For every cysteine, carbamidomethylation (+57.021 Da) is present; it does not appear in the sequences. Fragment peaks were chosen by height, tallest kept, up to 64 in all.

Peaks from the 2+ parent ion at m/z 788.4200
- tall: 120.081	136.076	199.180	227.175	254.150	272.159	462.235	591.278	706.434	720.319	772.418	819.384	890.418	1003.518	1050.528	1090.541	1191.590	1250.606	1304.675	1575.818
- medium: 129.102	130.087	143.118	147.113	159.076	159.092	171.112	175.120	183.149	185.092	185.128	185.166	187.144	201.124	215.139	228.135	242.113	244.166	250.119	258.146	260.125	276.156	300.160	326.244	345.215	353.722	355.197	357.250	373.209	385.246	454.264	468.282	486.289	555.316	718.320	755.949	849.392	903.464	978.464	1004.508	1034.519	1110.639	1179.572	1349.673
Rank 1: GTILTSLAVEEWEK
Estimated confidence: 99%
Chemical formula: C71H114N16O24
Mass error: +4.0 ppm
Intensity explained: 68%
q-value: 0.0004
Neutral mass: 1574.825 Da
Assigned peaks: 254.150 = b3-H2O, 1191.590 = y10, 1090.541 = y9, 890.418 = y7, 227.175 = int(IL), 272.159 = b3, 1304.675 = y11, 1575.818 = parent, 819.384 = y6, 199.180 = int(IL-CO), 720.319 = y5, 462.235 = y3, 1003.518 = y8, 591.278 = y4, 147.113 = y1, 215.139 = int(TI), 373.209 = int(TSLA), 159.092 = W immonium, 171.112 = int(AV), 130.087 = y1-NH3, 129.102 = y1-H2O, 159.076 = b2, 385.246 = b4, 143.118 = int(AV-CO), 187.144 = int(TI-CO), 244.166 = a3, 486.289 = b5, 357.250 = a4, 201.124 = int(SL), 185.128 = int(LA), 276.156 = y2, 555.316 = b6-H2O, 468.282 = b5-H2O, 258.146 = y2-H2O

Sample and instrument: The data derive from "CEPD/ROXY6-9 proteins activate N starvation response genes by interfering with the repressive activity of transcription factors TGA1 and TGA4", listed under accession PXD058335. Species of origin: Arabidopsis thaliana. Experimental condition: strain: Col-0; material: root; treatment: biotin 150 µM, 1 h; extract: streptavidin pull-down of biotinylated proteins. Protein digestion was performed with trypsin. The data come from Q Exactive HF. The software merged each recognised isotope cluster into one peak at charge 1.